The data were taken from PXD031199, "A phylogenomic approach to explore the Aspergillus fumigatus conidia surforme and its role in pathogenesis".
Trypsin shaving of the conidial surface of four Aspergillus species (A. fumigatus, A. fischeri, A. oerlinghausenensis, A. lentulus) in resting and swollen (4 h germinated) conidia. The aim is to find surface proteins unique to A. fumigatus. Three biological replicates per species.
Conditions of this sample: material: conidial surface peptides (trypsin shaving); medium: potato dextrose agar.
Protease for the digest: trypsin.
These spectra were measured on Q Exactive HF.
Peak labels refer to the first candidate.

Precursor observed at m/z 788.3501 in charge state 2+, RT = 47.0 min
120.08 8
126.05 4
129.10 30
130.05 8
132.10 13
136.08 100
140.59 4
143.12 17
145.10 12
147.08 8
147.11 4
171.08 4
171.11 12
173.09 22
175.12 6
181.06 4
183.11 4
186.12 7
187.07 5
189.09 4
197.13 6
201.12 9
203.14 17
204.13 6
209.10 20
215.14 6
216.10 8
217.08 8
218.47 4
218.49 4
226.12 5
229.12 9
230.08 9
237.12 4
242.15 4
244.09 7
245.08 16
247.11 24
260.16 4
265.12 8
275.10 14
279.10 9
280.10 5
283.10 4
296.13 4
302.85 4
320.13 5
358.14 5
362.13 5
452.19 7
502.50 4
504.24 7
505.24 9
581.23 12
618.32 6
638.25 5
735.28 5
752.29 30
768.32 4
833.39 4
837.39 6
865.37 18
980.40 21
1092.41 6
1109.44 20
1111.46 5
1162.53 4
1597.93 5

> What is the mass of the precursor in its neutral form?
Mass (neutral) 1574.686 Da, computed as (m/z − 1.00728) × 2.

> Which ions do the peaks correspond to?
132.10 y1, 203.14 y2, 209.10 b2, 452.19 b4, 581.23 b5, 638.25 b6, 752.29 b7, 865.37 b8, 980.40 b9, 1109.44 b10, 320.13 b3-H2O, 1092.41 b10-NH3, 145.10 int. TA-CO, 173.09 int. TA, 187.07 int. EG, 201.12 int. LD-CO, 216.10 int. EN-CO, 217.08 int. DE-CO, 229.12 int. LD, 237.12 int. YT-CO, 244.09 int. EN, 245.08 int. DE, 247.11 int. YT-H2O, 265.12 int. YT, 136.08 imm. Y

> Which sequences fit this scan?
HAENEGNLDEYTAL (99%)

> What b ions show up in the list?
b2, b4, b5, b6, b7, b8, b9 and b10.

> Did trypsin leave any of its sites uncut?
Missed cleavages: none.

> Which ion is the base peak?
That peak, m/z 136.08, is imm. Y: the immonium ion of tyrosine.